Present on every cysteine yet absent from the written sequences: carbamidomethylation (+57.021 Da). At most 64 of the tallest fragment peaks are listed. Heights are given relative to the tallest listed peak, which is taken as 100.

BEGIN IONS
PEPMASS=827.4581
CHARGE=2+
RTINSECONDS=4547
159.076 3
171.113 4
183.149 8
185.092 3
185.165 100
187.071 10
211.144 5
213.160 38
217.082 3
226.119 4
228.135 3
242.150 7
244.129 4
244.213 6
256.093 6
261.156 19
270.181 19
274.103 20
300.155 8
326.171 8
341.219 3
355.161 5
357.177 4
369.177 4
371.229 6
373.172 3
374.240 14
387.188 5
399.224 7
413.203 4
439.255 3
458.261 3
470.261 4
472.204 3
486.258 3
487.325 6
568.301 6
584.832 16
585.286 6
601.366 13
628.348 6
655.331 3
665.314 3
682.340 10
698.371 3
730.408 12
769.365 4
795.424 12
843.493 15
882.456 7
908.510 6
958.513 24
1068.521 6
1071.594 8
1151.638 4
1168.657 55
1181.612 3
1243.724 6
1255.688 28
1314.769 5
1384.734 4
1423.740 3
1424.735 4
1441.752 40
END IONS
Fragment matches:
- 261.156: y(2)
- 374.240: y(3)
- 487.325: y(4)
- 601.366: y(5)
- 730.408: y(6)
- 843.493: y(7)
- 958.513: y(8)
- 1071.594: y(9)
- 1168.657: y(10)
- 584.832: y(10) 2+
- 1255.688: y(11)
- 628.348: y(11) 2+
- 1384.734: y(12)
- 1441.752: y(13)
- 213.160: b(2)
- 270.181: b(3)
- 399.224: b(4)
- 486.258: b(5)
- 244.129: y(2)-NH3
- 1151.638: y(10)-NH3
- 1423.740: y(13)-H2O
- 1424.735: y(13)-NH3
- 185.165: a(2)
- 371.229: a(4)
- 458.261: a(5)
- 159.076: internal GE-CO
- 171.113: internal IG
- 183.149: internal PI-CO
- 185.092: internal SP
- 187.071: internal GE
- 211.144: internal PI
- 217.082: internal ES
- 228.135: internal NI
- 256.093: internal GES-H2O
- 274.103: internal GES
- 300.155: internal IGE
- 326.171: internal PID
- 341.219: internal NII
- 357.177: internal LEN
- 387.188: internal IGES
- 413.203: internal SPID
- 439.255: internal PIDL
- 470.261: internal LENI
- 472.204: internal DLEN
- 568.301: internal PIDLE
- 682.340: internal PIDLEN
Peptide candidates: {"VIGESPIDLENIINK": "near certain"}
Calculated mass: 1652.8985 Da; Matched intensity: 86%; Bonds covered: 12 of 14; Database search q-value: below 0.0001; Taxon: Entamoeba histolytica; Stretches of unproven order: V1-I2, N14-K15

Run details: Sample: Entamoeba histolytica HM-1:IMSS. Sample details: strain: HM-1:IMSS; material: trophozoites; genotype: HA-EhRacM overexpression; treatment: DSP crosslinking; medium: BIS medium; extract: anti-HA co-immunoprecipitation eluate. Digestion was done with trypsin. The experiment used Orbitrap Fusion Lumos as its mass spectrometer.